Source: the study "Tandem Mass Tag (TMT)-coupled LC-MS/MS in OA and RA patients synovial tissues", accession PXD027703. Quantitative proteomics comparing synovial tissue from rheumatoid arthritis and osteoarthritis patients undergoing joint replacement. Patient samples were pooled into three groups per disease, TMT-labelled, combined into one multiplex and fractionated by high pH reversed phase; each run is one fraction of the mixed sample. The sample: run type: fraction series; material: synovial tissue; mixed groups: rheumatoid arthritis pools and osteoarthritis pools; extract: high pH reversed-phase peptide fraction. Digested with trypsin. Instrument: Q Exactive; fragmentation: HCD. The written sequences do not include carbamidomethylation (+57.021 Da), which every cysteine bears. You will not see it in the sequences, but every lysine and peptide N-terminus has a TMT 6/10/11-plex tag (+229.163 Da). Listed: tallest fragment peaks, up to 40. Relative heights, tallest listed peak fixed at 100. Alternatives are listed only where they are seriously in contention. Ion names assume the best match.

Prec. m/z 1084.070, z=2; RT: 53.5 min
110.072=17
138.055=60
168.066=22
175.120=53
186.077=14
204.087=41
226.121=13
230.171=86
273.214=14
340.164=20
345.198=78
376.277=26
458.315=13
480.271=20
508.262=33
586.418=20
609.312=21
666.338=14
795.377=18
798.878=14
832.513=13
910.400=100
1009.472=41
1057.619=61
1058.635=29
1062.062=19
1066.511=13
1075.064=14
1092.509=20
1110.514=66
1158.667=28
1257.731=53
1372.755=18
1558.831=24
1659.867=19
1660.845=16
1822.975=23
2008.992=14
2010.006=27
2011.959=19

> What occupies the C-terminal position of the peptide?
R, that is, arginine.

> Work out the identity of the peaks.
y1 +R: 175.120
y4 +AVL: 458.315
y7 +NFL: 832.513
y9 +PQ: 1057.619
y10 +T: 1158.667
y11 +V: 1257.731
y12 +D: 1372.755
y14 +GE: 1558.831
y15 +T: 1659.867
b1 +D: 345.198
b2 +Y: 508.262
b3 +T: 609.312
b4 +G: 666.338
b5 +E: 795.377
b6 +D: 910.400
b7 +V: 1009.472
b8 +T: 1110.514
b8-H2O: 1092.509
a2: 480.271
parent-H2O^2: 1075.064
int(PQ): 226.121
int(PQN): 340.164
whole tag: 230.171

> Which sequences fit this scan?
DYTGEDVTPQNFLAVLR 0.99

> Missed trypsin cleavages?
There are none.

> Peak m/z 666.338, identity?
The signal at m/z 666.338 is annotated b4: the first 4 residues (DYTG), charge 1+.